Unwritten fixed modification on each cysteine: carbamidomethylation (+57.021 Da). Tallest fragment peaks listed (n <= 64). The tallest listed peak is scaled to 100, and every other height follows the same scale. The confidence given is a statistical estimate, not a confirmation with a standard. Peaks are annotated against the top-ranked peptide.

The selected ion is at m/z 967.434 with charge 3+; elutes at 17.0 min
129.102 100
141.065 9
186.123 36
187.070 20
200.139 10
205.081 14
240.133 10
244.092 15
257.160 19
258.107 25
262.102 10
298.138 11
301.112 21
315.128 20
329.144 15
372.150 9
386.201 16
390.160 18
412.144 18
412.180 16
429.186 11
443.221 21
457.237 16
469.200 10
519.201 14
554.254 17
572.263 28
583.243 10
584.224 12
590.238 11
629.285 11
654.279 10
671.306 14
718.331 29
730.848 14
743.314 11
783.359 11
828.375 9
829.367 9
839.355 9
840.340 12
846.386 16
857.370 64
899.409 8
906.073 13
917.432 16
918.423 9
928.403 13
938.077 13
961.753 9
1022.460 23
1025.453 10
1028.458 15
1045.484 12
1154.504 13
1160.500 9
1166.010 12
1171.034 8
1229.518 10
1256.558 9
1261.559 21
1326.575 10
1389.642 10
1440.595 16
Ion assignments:
205.081,y2 +DA
262.102,y3 +G
390.160,y5 +GA
519.201,y6 +E
590.238,y7 +A
718.331,y8 +K
846.386,y9 +Q
917.432,y10 +A
1045.484,y11 +Q
1160.500,y12 +D
1261.559,y13 +T
1389.642,y14 +K
730.848,y15²⁺ +A
1022.460,y21²⁺
187.070,b2 +AD
258.107,b3 +A
315.128,b4 +G
443.221,b5 +K
572.263,b6 +E
629.285,b7 +G
857.370,b9 +NN
429.186,b9²⁺
1025.453,b11 +PA
1154.504,b12 +E
1440.595,b15 +NGD
928.403,b19²⁺
244.092,y3-H2O
372.150,y5-H2O
828.375,y9-H2O
829.367,y9-NH3
899.409,y10-H2O
1028.458,y11-NH3
554.254,b6-H2O
839.355,b9-H2O
840.340,b9-NH3
469.200,b10-NH3²⁺
654.279,b14-H2O²⁺
961.753,precursor-NH3³⁺
186.123,internal GK
200.139,internal AK
257.160,internal QK
298.138,internal PAE
301.112,internal EGN
329.144,internal AEGA
386.201,internal AGKE
412.180,internal NPAE
457.237,internal QKAE
584.224,internal PAENGD
Likeliest peptide: ADAGKEGNNPAENGDAKTDQAQKAEGAGDA, probability 0.99
PTMs: none
Protein's organism: Homo sapiens
Order not fixed by the main ion series: A1-D2, P10-A11, N13-D15, G26-A27, D29-A30

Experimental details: The sample originates from Homo sapiens. The sample: clinical group: histologically normal; time: fetal; material: testis; extract: basic reversed-phase peptide fractionation; method: basic reversed-phase fractionation, LTQ Orbitrap Elite; fraction: 17. MS2 fragmentation method: HCD.